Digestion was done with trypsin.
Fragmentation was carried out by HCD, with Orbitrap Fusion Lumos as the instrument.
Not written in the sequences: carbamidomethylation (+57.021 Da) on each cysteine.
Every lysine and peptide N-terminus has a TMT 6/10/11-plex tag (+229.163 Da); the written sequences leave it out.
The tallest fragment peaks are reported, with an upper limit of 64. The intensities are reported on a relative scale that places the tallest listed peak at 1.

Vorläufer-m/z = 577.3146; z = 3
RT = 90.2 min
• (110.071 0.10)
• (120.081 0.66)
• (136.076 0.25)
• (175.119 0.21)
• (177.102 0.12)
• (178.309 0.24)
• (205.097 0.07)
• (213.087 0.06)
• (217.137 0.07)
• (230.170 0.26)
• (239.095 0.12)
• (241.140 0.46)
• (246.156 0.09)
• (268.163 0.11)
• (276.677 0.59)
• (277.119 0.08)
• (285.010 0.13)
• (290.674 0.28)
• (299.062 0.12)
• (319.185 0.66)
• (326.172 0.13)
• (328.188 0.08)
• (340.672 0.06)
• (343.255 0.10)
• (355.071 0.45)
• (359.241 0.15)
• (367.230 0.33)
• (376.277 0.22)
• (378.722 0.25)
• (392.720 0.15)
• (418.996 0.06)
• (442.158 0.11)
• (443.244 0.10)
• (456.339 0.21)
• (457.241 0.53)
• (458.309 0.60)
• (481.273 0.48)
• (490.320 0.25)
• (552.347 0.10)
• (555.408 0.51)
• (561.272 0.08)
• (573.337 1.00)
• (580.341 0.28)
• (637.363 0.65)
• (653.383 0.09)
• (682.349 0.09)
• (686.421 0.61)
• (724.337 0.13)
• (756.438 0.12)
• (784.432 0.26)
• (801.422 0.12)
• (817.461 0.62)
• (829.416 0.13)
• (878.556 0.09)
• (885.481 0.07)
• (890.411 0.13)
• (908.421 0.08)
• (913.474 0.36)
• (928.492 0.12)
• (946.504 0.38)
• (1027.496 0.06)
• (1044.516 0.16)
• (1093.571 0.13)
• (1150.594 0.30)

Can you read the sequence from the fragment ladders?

The precursor has m/z 577.3146 and charge 3+, which gives a neutral mass of 1728.922 Da.

Take water plus a proton (19.018) as the start and read the y series from the C-terminus:
y1 175.119: +156.101 = R
y2 246.156: +71.037 = A
y3 359.241: +113.085 = L/I
y4 458.309: +99.068 = V
y5 573.337: +115.028 = D
y6 686.421: +113.084 = L/I
y7 817.461: +131.040 = M
y8 946.504: +129.043 = E
y9 1093.571: +147.067 = F
y10 1150.594: +57.023 = G
From the final y ion to the whole peptide (MH+): 579.34 = residues left unassigned

b-ion series, N-terminus onward, starting at 1.007 (a proton):
b1 367.230: +366.223 = H with the terminal +229.16
b2 481.273: +114.043 = N
b3 580.341: +99.068 = V
b4 637.363: +57.022 = G
b5 784.432: +147.069 = F
b6 913.474: +129.042 = E
b7 1044.516: +131.042 = M

The matched peptide is HNVGFEMIDVLAR, calculated mass 1728.918 Da. The mass differences alone cannot distinguish L from I.

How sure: secure
Fragment matches: 175.119 is y1, 246.156 is y2, 359.241 is y3, 458.309 is y4, 573.337 is y5, 686.421 is y6, 817.461 is y7, 946.504 is y8, 1093.571 is y9, 1150.594 is y10, 367.230 is b1, 481.273 is b2, 241.140 is b2++, 580.341 is b3, 290.674 is b3++, 637.363 is b4, 319.185 is b4++, 784.432 is b5, 392.720 is b5++, 913.474 is b6, 457.241 is b6++, 1044.516 is b7, 928.492 is y8-H2O, 1027.496 is b7-NH3, 552.347 is a3, 756.438 is a5, 885.481 is a6, 177.102 is internal GF-CO, 205.097 is internal GF, 277.119 is internal FE, 328.188 is internal IDV, 110.071 is imm(H), 120.081 is imm(F), 230.170 is cleaved tag